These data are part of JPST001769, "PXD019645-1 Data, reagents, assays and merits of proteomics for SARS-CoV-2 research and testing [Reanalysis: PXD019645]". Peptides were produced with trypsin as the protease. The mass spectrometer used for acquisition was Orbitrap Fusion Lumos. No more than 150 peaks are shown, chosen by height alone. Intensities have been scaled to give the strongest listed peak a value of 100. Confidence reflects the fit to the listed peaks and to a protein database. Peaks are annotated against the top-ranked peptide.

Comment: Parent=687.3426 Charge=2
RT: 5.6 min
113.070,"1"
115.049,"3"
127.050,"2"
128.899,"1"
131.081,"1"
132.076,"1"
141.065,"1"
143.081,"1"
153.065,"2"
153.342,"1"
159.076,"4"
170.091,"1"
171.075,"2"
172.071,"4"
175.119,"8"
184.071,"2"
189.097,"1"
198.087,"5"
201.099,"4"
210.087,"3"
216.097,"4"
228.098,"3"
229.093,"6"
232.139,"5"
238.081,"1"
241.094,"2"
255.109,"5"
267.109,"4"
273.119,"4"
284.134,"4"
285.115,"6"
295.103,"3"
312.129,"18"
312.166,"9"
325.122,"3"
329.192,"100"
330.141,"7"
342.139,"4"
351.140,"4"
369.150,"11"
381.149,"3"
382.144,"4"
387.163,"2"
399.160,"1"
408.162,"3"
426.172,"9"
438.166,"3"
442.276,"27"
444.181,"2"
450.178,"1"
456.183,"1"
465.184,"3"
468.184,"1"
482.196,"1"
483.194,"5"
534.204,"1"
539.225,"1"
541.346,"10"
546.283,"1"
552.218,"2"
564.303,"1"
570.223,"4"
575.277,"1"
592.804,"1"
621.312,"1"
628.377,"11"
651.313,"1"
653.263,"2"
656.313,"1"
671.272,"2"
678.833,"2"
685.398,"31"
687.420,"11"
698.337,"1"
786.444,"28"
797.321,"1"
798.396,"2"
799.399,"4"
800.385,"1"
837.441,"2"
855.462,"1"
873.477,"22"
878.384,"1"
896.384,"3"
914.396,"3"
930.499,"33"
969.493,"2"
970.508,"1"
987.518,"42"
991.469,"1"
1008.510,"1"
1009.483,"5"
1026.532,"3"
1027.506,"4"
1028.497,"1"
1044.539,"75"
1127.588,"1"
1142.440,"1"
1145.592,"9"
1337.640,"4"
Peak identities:
175.119: y1
232.139: y2
329.192: y3
442.276: y4
541.346: y5
628.377: y6
685.398: y7
786.444: y8
873.477: y9
930.499: y10
987.518: y11
1044.539: y12
1145.592: y13
115.049: b2
172.071: b3
229.093: b4
330.141: b5
387.163: b6
444.181: b7
312.166: y3-17
855.462: y9-18
1026.532: y12-18
1027.506: y12-17
1127.588: y13-18
592.804: y14-18^2
621.312: y15-18^2
312.129: b5-18
369.150: b6-18
426.172: b7-18
483.194: b8-18
570.223: b9-18
671.272: b10-18
914.396: b13-18
201.099: a4
678.833: p-17^2
131.081: int. GT-28
141.065: int. GT-18
159.076: int. GT
198.087: int. GGT-18
216.097: int. GGT
273.119: int. GGGT
Best candidate: GGGGTGGGSTGSVLPGR
Match confidence: 99%
PTMs: none | Monoisotopic mass: 1372.6695 Da | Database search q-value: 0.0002 | Measured neutral mass: 1372.671 Da | Order not fixed by the main ion series: none